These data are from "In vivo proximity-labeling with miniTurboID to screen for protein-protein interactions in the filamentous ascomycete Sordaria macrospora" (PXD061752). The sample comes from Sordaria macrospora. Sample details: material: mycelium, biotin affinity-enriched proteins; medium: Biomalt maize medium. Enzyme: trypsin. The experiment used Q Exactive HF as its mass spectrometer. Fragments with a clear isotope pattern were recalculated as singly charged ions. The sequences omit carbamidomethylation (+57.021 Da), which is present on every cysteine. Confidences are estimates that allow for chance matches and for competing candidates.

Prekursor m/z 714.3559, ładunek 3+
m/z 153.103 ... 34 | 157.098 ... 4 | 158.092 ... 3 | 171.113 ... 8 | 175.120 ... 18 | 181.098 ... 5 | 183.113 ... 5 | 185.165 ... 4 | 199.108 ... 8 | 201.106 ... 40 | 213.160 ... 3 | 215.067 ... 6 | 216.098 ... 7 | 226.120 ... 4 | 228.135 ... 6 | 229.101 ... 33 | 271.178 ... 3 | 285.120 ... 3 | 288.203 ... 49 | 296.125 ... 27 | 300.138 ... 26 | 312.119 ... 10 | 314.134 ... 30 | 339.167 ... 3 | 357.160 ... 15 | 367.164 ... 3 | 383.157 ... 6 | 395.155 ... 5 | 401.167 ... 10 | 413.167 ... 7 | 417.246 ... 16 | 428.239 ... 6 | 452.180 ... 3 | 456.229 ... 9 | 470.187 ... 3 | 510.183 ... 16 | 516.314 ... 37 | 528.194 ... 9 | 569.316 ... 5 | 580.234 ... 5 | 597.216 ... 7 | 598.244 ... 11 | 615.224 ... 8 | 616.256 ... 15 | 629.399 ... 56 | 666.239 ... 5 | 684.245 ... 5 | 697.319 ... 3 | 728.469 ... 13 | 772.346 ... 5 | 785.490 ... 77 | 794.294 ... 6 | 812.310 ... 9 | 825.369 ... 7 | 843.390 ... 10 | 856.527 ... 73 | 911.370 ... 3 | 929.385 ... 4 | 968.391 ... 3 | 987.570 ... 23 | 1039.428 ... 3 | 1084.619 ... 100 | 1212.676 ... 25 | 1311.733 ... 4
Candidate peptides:
1. (fo)-ADPTDSSQVGAPMAGVLVELR (confidence 0.90)
Modifications: formylation on the N-terminus
Bond coverage: 16 of 20
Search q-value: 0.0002
Protein match: Pyruvate carboxylase (SMACR_05967, A0A8S8ZUM7)
Taxon: Sordaria macrospora
Ion assignments: y1+ at 175.120, y2+ at 288.203, y3+ at 417.246, y4+ at 516.314, y5+ at 629.399, y6+ at 728.469, y7+ at 785.490, y8+ at 856.527, y9+ at 987.570, y10+ at 1084.619, y12+ at 1212.676, b2+ at 215.067, b3+ at 312.119, b4+ at 413.167, b5+ at 528.194, b6+ at 615.224, b9+ at 929.385, y1-NH3+ at 158.092, y2-NH3+ at 271.178, b4-H2O+ at 395.155, b5-H2O+ at 510.183, b6-H2O+ at 597.216, b7-H2O+ at 684.245, b8-H2O+ at 812.310, b9-H2O+ at 911.370, b10-H2O+ at 968.391, b11-H2O+ at 1039.428, int(VG) at 157.098, int(PT-CO) at 171.113, int(PT-H2O) at 181.098, int(VL-CO) at 185.165, int(PT) at 199.108, int(PM-CO) at 201.106, int(VL) at 213.160, int(SQ) at 216.098, int(GAP) at 226.120, int(QV) at 228.135, int(PM) at 229.101, int(DPT-H2O) at 296.125, int(APM) at 300.138, int(DPT) at 314.134, int(GAPM) at 357.160, int(PTDS) at 401.167, int(PMAGV) at 456.229, int(PMAGVL) at 569.316, int(PTDSSQ) at 616.256